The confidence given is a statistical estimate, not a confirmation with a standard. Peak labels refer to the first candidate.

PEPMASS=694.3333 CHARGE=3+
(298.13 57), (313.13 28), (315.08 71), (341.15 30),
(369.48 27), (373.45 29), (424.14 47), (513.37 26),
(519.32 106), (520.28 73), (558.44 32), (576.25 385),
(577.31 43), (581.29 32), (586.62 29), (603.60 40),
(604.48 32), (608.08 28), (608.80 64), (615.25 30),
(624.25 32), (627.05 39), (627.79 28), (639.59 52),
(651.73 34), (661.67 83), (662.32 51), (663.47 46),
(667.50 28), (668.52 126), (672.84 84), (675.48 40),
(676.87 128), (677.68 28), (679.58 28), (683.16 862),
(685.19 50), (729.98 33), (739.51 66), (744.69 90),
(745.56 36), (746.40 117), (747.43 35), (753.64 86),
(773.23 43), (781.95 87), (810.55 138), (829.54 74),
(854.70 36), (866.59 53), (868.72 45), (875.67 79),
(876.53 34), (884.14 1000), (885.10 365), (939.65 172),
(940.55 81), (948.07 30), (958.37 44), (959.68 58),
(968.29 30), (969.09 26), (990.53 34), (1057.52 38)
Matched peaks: 519.32 is y4 | 576.25 is y5 +G | 746.40 is y7 +GL | 990.53 is y9 +DE | 810.55 is y15++ | 884.14 is y16++ +F | 948.07 is y17++ +Q | 315.08 is b2 +WQ | 866.59 is b6 | 668.52 is b11++ | 753.64 is b13++ +GL | 781.95 is b14++ +G | 672.84 is y13-H2O++ | 577.31 is y5 isotope | 747.43 is y7 isotope
Leading candidate: WQFEKFPGADEGLGPQM[Oxidation]K (near certain)
Modified residues: oxidation on M17
Monoisotopic mass: 2079.9724 Da
Precursor mass error: +2.7 ppm
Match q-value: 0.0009
Neutral mass: 2079.978 Da
Order not fixed by the main ion series: E4-F6, P7-A9, D10-E11, G12-L13, P15-K18

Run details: In terms of species, the sample is from Granulicella sp. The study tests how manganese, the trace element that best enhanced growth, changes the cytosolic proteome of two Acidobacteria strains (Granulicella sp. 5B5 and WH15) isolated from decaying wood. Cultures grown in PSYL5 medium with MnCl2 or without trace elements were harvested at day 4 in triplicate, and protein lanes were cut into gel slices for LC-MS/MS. Experimental condition: strain: WH15; genome: CP042596; material: cells (cytosolic protein extract); time: day 4 of growth; medium: PSYL5 medium. For digestion, trypsin was used. MS/MS on LTQ Orbitrap Velos, fragmentation by CID. Fragment m/z values are accurate only to about 0.5.